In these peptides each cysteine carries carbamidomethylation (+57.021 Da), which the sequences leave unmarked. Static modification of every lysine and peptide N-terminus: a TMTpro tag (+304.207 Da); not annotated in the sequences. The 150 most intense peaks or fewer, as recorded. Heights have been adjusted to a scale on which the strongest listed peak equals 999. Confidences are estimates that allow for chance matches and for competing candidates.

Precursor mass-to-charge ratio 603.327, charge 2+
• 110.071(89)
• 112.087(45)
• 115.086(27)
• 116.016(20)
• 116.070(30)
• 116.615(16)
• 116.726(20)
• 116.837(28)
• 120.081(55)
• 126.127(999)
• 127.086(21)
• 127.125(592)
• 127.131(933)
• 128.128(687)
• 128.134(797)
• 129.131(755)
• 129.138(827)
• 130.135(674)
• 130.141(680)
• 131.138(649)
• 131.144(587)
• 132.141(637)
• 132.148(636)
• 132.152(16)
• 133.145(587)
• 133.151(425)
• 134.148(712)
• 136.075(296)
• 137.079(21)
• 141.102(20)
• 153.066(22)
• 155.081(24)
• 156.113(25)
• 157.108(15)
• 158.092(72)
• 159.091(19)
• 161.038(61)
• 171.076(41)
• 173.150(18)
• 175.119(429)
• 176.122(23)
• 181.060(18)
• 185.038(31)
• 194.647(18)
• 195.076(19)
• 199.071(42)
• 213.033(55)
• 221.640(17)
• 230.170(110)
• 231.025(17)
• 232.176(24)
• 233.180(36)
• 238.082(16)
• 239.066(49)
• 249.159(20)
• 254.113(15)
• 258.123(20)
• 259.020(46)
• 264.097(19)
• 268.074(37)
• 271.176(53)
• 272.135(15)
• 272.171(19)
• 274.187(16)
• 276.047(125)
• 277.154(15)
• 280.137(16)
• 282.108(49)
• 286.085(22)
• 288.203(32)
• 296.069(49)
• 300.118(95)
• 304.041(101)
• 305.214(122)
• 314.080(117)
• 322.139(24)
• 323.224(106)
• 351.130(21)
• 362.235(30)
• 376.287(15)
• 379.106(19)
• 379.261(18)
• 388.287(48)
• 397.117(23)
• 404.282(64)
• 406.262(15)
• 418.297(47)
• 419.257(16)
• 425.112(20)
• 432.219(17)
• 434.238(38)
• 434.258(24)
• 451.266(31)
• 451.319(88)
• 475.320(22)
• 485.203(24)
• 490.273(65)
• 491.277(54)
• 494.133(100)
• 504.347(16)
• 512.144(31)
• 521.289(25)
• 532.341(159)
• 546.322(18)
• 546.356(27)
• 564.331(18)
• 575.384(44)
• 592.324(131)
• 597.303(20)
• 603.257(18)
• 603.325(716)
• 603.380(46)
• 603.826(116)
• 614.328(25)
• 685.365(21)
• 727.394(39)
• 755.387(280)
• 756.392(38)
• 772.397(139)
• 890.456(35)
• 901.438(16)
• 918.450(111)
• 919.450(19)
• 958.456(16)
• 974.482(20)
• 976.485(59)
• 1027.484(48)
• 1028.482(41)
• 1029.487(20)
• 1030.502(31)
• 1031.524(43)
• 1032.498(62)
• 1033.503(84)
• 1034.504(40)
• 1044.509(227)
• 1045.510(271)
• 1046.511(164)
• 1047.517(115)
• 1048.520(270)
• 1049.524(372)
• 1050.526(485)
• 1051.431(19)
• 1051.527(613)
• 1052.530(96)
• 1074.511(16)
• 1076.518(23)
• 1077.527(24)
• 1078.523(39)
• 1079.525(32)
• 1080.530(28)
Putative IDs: {"ESAYYLR": 0.99}
Modifications: only the fixed ones
Theoretical neutral mass: 1204.6413 Da
Matched intensity: 70%
Protein: Torsin-1A-interacting protein 1 (TOR1AIP1, Q5JTV8)
Protein positions: 101-107
Neutral mass: 1204.639 Da
Order not fixed by the main ion series: none
Fragment annotation: 175.119 [y1 +R], 288.203 [y2 +L], 451.266 [y3 +Y], 614.328 [y4 +Y], 685.365 [y5 +A], 772.397 [y6 +S], 434.258 [b1 +E], 521.289 [b2 +S], 592.324 [b3 +A], 755.387 [b4 +Y], 918.450 [b5 +Y], 157.108 [y1-H2O], 158.092 [y1-NH3], 271.176 [y2-NH3], 434.238 [y3-NH3], 597.303 [y4-NH3], 406.262 [a1], 564.331 [a3], 727.394 [a4], 890.456 [a5], 603.325 [p^2+], 322.139 [internal-SAY], 485.203 [internal-SAYY], 112.087 [Imm-R-NH3], 136.075 [Imm-Y], 305.214 [intact tag], 126.127 [reporter], 127.125 [reporter], 127.131 [reporter], 128.128 [reporter], 128.134 [reporter], 129.131 [reporter], 129.138 [reporter], 130.135 [reporter], 130.141 [reporter], 131.138 [reporter], 131.144 [reporter], 132.141 [reporter], 132.148 [reporter], 132.152 [reporter], 133.145 [reporter], 133.151 [reporter], 134.148 [reporter], 137.079 [Imm-Y isotope], 176.122 [y1 isotope], 603.826 [p^2+ isotope], 756.392 [b4 isotope], 919.450 [b5 isotope]

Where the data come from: Sample species: Homo sapiens. Digestion was done with trypsin. Data were collected with HCD fragmentation on Orbitrap Exploris 480.